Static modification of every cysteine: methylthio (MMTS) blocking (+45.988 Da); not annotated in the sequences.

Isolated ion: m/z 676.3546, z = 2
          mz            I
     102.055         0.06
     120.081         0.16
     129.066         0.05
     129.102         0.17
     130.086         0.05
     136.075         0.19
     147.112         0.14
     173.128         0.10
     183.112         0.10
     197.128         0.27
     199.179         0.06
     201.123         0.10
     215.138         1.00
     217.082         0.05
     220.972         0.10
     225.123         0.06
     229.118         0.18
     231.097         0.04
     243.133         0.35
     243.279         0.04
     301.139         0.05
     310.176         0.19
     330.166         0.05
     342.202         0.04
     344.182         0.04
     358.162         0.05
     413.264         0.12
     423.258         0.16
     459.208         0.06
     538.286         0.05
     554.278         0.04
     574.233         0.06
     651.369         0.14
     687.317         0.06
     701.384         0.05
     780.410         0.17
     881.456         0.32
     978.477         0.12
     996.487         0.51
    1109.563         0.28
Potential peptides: {"ELLDTELDLYK": "99%"}
Modifications: none | Error: +2.1 ppm | Backbone bonds with an ion: 9 of 10 | Protein match: RNA-binding protein 26 (RBM26, Q5T8P6) | Location: 813-823 | Species: Homo sapiens | Measured neutral mass: 1350.695 Da
Ion assignments: y1 = 147.112, y2 = 310.176, y3 = 423.258, y4 = 538.286, y5 = 651.369, y6 = 780.410, y7 = 881.456, y8 = 996.487, y9 = 1109.563, b2 = 243.133, y1-H2O = 129.102, y1-NH3 = 130.086, y8-H2O = 978.477, b2-H2O = 225.123, b5-H2O = 554.278, a1 = 102.055, a2 = 215.138, internal LD-CO = 201.123, internal DT = 217.082, internal LD = 229.118, internal TE = 231.097, internal LDT = 330.166, internal LLD = 342.202, internal TEL = 344.182, internal ELD = 358.162, internal LDTE = 459.208, Y immonium = 136.075

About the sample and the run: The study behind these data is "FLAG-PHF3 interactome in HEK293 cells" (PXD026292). Species: Homo sapiens. The study identifies PHF3 as a reader of the phosphorylated RNA polymerase II C-terminal domain and a regulator of transcription and mRNA stability. This dataset maps the PHF3 interactome: FLAG-tagged PHF3 was transiently expressed in HEK293T cells and immunoprecipitated with anti-FLAG beads, with empty-vector immunoprecipitations as controls, across several independent experiments. Sample conditions: strain: HEK293T; material: cells (anti-FLAG immunoprecipitate); time: 48 h after transfection; extract: glycine eluate, trypsin digest. The proteins were cleaved with trypsin. MS2 spectra: HCD, acquired on Q Exactive.